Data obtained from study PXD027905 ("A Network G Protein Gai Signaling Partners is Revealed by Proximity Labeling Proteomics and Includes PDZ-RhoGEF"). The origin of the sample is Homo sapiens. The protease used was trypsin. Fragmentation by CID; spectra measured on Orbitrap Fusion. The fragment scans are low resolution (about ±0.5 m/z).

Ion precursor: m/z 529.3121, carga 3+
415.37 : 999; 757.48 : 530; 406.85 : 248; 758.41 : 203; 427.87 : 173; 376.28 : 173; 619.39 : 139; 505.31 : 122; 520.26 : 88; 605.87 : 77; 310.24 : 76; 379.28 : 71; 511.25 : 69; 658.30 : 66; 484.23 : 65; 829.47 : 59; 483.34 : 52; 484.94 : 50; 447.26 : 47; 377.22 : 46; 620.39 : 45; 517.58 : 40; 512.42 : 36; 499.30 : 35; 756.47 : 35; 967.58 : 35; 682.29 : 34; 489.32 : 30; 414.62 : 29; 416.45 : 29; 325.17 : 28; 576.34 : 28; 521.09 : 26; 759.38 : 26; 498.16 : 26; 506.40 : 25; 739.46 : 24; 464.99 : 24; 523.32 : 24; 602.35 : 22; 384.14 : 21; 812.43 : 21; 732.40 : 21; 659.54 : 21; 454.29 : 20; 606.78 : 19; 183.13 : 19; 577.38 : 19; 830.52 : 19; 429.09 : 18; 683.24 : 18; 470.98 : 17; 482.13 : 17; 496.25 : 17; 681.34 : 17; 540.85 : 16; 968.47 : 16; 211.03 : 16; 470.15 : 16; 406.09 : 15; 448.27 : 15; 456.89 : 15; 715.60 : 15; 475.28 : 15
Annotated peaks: y3++ at 310.24, y1 at 376.28, y1 M+1 at 377.22, b5++ at 379.28, y5++ at 415.37, b6++ at 427.87, y6++ at 464.99, y2 at 505.31, y2 M+1 at 506.40, y7-H2O++ at 520.26, y3-NH3 at 602.35, y3 at 619.39, y3 M+1 at 620.39, b4 at 658.30, y4 at 732.40, b5-H2O at 739.46, b5 at 757.48, b5 M+1 at 758.41, y5-NH3 at 812.43, y5 at 829.47, y5 M+1 at 830.52, b7 at 967.58, b7 M+1 at 968.47
Possible identities:
#1 (tmt)-ELGEVPINEK(tmt) (confidence 99%)
Calculated mass: 1584.9129 Da
Mass error: +1.0 ppm
Share of listed intensity explained: 68%
Backbone bonds with an ion: 6 of 9
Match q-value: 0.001
Source protein: High affinity cAMP-specific and IBMX-insensitive 3',5'-cyclic phosphodiesterase 8A (PDE8A, O60658)